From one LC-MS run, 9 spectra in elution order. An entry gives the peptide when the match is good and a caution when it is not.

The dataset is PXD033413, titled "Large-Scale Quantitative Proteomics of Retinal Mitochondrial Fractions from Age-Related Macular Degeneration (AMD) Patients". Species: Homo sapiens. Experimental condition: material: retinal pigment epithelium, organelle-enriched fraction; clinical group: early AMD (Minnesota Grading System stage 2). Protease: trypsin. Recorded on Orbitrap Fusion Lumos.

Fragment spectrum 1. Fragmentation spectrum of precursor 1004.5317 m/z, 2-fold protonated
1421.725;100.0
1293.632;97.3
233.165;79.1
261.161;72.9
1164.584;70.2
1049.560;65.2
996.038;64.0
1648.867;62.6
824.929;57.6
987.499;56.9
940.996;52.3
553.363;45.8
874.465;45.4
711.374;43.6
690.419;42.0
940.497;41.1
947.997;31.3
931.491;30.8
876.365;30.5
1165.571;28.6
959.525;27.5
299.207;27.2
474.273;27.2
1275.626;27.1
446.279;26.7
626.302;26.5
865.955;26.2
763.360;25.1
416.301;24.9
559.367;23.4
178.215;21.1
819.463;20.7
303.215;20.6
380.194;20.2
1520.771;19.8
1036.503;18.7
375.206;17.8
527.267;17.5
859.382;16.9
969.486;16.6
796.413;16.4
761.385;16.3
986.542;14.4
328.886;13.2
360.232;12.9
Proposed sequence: no peptide assigned

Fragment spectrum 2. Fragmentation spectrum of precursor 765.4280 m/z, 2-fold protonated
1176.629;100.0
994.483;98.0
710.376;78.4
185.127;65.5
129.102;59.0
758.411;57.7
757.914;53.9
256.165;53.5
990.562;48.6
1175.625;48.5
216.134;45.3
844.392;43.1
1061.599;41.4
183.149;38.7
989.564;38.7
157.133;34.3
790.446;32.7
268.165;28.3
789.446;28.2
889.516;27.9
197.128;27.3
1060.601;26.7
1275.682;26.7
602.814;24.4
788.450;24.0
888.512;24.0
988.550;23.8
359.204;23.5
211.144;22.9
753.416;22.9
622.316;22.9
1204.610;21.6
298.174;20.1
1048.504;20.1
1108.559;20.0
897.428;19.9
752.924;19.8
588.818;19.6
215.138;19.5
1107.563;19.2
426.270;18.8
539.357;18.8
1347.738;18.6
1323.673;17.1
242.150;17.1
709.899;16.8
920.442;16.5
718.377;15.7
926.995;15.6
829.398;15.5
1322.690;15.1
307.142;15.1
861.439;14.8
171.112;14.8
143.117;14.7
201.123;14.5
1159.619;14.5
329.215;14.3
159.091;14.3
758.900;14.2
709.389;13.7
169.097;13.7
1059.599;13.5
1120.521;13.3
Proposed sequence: unidentified

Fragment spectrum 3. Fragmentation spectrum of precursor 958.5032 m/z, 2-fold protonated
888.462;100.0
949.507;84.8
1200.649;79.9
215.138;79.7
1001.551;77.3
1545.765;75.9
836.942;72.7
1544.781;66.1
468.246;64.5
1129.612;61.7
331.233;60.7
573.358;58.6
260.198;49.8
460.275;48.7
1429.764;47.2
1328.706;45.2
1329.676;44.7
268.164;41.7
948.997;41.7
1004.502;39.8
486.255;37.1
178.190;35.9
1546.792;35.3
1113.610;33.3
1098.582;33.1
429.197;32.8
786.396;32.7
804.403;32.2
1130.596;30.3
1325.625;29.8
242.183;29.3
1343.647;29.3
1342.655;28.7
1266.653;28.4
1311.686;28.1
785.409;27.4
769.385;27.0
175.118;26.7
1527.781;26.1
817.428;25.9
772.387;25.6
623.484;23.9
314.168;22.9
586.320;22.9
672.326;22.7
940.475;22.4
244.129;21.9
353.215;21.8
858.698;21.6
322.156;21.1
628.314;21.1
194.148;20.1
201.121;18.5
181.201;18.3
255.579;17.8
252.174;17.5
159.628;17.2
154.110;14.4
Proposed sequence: unknown
A peptide near this m/z would explain some peaks: EIKDTQAQLAEDIEALK [z=2] - 260.20 y2 | 331.23 y3 | 460.28 y4 | 486.26 b4 | 573.36 y5 | 786.40 b7 | 817.43 y7 | 888.46 y8 | 1001.55 y9 | 1098.58 b10 | 1129.61 y10 | 1200.65 y11 | 1328.71 y12 | 1342.66 b12 | 1544.78 y14

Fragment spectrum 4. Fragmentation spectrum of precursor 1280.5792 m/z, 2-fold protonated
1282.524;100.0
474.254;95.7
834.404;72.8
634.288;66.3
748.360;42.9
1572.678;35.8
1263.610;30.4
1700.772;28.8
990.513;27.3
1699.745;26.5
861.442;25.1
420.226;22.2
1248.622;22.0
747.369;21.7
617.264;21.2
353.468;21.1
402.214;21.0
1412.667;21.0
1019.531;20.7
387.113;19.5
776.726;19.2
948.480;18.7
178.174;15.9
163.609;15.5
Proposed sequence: no reliable match
A peptide near this m/z would explain some peaks: AGKYEQAIQC[+57.0215]YTEAISLC[+57.0215]PTEK [z=2] - 420.23 b4 | 474.25 y4 | 634.29 y5 | 747.37 y6 | 748.36 b7 | 834.40 y7 | 861.44 b8 | 1248.62 y11

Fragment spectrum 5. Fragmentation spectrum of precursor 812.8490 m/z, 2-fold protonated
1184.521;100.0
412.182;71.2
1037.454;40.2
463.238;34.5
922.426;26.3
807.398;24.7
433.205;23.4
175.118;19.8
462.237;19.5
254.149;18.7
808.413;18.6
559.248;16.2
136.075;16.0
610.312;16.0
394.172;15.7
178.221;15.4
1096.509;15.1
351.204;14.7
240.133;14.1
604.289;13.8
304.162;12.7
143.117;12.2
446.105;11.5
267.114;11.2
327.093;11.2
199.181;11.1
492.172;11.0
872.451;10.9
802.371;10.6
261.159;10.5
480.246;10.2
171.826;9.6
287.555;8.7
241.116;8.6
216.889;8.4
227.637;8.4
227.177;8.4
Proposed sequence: unidentified

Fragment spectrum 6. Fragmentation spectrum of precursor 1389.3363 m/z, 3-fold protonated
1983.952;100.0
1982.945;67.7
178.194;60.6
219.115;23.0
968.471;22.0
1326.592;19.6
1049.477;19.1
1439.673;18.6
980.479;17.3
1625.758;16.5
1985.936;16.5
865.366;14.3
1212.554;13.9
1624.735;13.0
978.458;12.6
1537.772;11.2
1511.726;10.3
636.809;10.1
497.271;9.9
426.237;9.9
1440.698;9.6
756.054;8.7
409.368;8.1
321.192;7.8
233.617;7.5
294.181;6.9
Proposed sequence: no peptide assigned

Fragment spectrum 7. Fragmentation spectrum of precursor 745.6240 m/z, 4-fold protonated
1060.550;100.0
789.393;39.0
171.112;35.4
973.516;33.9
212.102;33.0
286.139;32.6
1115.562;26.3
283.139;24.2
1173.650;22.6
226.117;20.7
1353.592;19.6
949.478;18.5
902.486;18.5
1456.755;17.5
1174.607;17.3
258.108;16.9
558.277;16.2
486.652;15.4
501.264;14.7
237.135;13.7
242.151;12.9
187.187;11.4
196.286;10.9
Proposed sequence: no confident match

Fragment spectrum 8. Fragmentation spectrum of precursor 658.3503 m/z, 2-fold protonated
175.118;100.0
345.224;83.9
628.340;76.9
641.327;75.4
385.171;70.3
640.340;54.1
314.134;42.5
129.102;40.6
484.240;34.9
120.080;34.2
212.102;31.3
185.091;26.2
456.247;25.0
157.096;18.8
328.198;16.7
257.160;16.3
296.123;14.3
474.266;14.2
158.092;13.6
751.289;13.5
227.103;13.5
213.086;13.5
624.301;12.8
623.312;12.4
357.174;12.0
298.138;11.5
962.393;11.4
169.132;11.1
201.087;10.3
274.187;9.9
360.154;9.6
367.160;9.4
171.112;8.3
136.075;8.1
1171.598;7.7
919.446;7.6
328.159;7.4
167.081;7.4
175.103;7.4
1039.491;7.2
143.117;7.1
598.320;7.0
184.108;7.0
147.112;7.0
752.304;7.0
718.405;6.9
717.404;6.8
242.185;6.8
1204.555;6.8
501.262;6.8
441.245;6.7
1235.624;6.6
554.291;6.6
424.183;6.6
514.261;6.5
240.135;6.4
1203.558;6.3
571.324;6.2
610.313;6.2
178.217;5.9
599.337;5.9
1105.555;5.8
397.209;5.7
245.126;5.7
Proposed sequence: ISPASREETAVR (toss-up)
Matched peaks: 158.09 y1-NH3 | 175.12 y1 | 257.16 y2-NH3 | 274.19 y2 | 328.20 y3-NH3 | 345.22 y3 | 456.25 b5 | 501.26 y9-NH3 2+

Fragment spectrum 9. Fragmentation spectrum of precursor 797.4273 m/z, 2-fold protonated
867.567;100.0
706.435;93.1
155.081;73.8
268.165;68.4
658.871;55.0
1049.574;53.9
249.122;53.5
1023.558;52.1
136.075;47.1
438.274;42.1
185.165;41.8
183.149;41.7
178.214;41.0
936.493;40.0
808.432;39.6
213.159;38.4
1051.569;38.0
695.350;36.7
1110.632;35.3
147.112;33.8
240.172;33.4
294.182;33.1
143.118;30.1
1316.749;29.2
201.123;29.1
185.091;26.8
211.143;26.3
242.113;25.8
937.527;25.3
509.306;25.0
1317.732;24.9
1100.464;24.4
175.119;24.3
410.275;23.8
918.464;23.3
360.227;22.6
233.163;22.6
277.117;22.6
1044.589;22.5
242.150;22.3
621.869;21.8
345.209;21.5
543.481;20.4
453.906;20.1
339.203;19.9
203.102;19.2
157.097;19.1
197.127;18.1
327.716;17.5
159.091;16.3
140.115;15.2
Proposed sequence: unassigned